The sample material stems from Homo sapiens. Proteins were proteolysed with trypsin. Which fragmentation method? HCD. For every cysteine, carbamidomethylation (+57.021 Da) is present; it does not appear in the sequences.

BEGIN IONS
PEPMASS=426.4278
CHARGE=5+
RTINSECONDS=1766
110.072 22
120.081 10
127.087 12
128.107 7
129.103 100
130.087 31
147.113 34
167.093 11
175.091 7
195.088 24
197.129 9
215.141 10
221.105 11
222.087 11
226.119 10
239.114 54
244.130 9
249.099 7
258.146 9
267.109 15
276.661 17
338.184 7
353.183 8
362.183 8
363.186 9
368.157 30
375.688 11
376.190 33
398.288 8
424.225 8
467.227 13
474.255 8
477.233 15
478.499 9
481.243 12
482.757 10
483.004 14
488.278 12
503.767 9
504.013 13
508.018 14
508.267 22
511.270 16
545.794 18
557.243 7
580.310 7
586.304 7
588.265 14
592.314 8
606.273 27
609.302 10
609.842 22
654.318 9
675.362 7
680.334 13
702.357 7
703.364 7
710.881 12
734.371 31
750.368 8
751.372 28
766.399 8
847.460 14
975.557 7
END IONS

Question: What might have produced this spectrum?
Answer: VTHELQAMKDKIKENSEK
Confidence: near certain
Also possible: none

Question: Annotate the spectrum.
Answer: 110.072 = imm(H), 129.103 = y1-H2O, 130.087 = y1-NH3, 147.113 = y1, 221.105 = int. TH-H2O, 239.114 = int. TH, 244.130 = int. KD, 249.099 = int. HE-H2O, 258.146 = y2-H2O, 267.109 = int. HE, 338.184 = b3, 363.186 = y3, 368.157 = int. THE, 424.225 = y7²⁺, 467.227 = b4, 474.255 = y12³⁺, 477.233 = y4, 481.243 = int. THEL, 488.278 = y8²⁺, 545.794 = y9²⁺, 580.310 = b5, 588.265 = y5-H2O, 606.273 = y5, 609.842 = y10²⁺, 675.362 = y11²⁺, 702.357 = y12-NH3²⁺, 710.881 = y12²⁺, 734.371 = y6, 766.399 = y13-NH3²⁺, 847.460 = y7, 975.557 = y8

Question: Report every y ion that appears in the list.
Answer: y1, y3, y4, y5, y6, y7, y8, y9, y10, y11 and y12.

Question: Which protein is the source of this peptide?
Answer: 26S proteasome regulatory subunit 6A (PSMC3, P17980), residues 62 to 79.